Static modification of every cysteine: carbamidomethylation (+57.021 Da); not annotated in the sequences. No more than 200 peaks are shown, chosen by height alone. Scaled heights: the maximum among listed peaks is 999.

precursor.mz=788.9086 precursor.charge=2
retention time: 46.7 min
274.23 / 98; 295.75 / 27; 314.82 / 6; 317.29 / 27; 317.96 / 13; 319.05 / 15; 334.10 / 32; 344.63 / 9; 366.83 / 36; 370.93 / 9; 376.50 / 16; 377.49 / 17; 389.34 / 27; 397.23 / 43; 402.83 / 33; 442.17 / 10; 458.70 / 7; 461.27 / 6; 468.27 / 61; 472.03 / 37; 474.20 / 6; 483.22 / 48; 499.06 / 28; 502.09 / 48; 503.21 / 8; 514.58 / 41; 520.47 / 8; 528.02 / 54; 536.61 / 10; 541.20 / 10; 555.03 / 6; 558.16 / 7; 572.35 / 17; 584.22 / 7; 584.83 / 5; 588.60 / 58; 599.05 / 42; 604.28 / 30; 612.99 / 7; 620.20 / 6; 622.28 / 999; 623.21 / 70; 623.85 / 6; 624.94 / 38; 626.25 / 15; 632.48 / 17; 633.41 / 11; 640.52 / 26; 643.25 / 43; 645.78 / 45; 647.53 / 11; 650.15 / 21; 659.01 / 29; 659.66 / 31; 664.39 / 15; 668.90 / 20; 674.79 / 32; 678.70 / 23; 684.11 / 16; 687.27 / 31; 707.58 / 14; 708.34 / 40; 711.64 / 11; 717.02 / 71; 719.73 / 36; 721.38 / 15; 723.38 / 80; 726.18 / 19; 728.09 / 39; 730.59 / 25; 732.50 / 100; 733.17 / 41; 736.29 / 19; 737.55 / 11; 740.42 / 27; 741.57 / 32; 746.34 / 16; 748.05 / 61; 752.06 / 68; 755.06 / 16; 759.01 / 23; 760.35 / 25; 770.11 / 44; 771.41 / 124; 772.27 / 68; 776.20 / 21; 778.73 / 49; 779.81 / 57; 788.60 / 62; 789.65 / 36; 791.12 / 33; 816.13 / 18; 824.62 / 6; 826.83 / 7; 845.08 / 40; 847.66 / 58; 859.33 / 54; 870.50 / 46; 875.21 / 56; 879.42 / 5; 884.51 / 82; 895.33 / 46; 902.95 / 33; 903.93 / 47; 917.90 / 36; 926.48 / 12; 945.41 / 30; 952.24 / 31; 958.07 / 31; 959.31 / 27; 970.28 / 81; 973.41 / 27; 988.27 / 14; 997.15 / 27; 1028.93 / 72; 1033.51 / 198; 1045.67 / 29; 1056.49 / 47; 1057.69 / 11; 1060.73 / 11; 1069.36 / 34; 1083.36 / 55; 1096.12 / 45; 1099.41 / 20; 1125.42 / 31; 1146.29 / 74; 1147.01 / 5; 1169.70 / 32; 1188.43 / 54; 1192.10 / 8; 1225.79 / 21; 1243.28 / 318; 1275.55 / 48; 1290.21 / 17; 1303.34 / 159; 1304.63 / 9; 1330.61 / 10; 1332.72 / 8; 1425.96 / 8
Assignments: [(274.23, "y2"), (389.34, "y3"), (732.50, "y6"), (1033.51, "y9"), (1243.28, "y11"), (622.28, "y11^2"), (334.10, "b3"), (1188.43, "b11"), (1303.34, "b12")]
Best match: YGLPIDADIVMDVR, very strong, 99%
Modifications: none; Precursor error: +3.8 ppm; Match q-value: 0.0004; From protein: UPF0042 nucleotide-binding protein (C8U37_106123, A0A2T5IME8); Position in protein: 178-191; Neutral mass: 1575.803 Da

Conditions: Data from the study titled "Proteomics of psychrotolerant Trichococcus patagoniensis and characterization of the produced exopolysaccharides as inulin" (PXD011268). The sample derives from Trichococcus patagoniensis. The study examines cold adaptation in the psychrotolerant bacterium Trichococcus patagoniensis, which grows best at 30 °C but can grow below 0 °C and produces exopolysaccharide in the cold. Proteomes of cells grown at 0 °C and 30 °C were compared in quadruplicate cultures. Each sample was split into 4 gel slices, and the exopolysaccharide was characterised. Sample details: strain: DSM 18806T; material: cells; treatment: growth at 30 °C; extract: French press lysate, in-gel tryptic digest; fraction: gel slice c. Peptides were produced with trypsin as the protease. Precursors were fragmented using CID; instrument: LTQ Orbitrap. Expect fragment mass errors of up to 0.5 m/z.